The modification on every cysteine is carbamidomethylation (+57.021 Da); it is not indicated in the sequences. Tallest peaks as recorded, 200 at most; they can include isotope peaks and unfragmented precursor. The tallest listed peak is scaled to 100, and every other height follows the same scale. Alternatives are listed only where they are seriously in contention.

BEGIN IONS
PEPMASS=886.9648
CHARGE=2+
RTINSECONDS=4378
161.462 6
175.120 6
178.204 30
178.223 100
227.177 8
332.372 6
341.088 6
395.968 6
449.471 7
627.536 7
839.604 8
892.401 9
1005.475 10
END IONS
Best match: LLIDEAILK(gg)CDAER - 0.90
Theoretical neutral mass: 1771.9138 Da
Precursor error: +0.7 ppm
Bonds covered: 4 of 13
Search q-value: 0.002
From protein: Serine--tRNA ligase, cytoplasmic (SARS1, P49591)
Protein positions: 108-121
Species: Homo sapiens
Neutral mass: 1771.915 Da
Assigned peaks: 175.120 -> y1; 227.177 -> b2; 892.401 -> y6; 1005.475 -> y7

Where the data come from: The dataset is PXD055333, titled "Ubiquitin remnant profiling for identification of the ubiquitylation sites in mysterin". This sample is of Homo sapiens origin. Recorded for this sample: strain: HEK293T; material: cells; extract: K-ε-GG ubiquitin remnant peptide enrichment. Peptides were generated by digestion with trypsin. Acquisition details: instrument Orbitrap Fusion Lumos, fragmentation HCD.